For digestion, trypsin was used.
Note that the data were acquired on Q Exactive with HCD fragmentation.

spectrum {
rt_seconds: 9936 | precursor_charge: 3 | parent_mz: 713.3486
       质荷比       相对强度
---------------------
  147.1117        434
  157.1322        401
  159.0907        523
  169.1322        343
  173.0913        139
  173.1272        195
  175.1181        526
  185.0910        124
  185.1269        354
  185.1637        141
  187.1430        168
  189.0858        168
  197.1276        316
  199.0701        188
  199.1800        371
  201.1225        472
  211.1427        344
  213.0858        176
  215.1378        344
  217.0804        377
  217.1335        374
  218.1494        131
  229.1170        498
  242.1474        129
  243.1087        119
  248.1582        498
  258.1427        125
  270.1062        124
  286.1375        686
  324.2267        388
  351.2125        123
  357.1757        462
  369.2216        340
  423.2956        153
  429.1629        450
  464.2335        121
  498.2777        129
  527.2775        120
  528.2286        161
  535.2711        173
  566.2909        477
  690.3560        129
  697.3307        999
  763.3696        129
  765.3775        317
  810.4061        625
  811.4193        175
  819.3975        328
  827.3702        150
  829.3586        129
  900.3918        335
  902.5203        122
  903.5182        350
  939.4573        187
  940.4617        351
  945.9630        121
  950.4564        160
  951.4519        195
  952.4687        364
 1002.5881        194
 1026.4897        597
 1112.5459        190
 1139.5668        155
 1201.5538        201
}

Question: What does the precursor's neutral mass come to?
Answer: Mass (neutral) 2137.024 Da, computed as (m/z − 1.00728) × 3.

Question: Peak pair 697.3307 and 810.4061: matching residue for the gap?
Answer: The gap amounts to 113.0754; the matching residue is leucine or isoleucine (L/I) at residue mass 113.0841.

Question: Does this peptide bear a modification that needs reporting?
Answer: None.

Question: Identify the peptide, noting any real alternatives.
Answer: AIGTEPDTDVLSEIMNSFAK (confidence 0.99)

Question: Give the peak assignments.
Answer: 147.1117 is y1; 157.1322 is a2; 185.1269 is b2; 201.1225 is y2-NH3; 218.1494 is y2; 242.1474 is b3; 429.1629 is PDTD internal; 528.2286 is PDTDV internal; 566.2909 is y5; 697.3307 is y6; 810.4061 is y7; 900.3918 is b9; 939.4573 is y8; 1026.4897 is y9; 1112.5459 is b11; 1139.5668 is y10

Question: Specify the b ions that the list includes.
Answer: b2, b3, b9 and b11.